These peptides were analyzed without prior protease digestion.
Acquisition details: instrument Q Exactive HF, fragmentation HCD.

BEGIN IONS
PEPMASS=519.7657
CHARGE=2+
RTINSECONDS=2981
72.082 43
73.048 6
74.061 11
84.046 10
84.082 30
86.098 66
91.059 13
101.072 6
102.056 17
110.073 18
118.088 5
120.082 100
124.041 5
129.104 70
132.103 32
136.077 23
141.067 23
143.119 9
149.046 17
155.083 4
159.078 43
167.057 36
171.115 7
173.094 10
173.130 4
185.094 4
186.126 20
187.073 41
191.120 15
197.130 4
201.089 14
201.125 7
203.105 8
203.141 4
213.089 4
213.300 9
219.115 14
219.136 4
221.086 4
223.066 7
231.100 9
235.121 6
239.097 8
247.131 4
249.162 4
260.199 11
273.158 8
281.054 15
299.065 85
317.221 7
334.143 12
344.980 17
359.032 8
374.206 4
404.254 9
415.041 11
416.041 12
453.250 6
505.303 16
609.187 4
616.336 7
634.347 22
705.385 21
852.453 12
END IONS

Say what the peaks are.
74.061 immonium T
84.046 immonium E-H2O
84.082 immonium K-NH3
86.098 immonium L/I
102.056 immonium E
120.082 immonium F
132.103 y1
159.078 a2
187.073 b2
260.199 y2
273.158 internal SGK
317.221 y3
334.143 b3
374.206 internal TSGK
404.254 y4
505.303 y5
616.336 y6-H2O
634.347 y6
705.385 y7
852.453 y8

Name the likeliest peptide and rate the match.
GEFAETSGKL
Match confidence: 99%

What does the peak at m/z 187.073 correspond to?
The ion b2 gives the peak at m/z 187.073; it corresponds to the first 2 residues (GE), charge 1+.

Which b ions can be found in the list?
b2 and b3.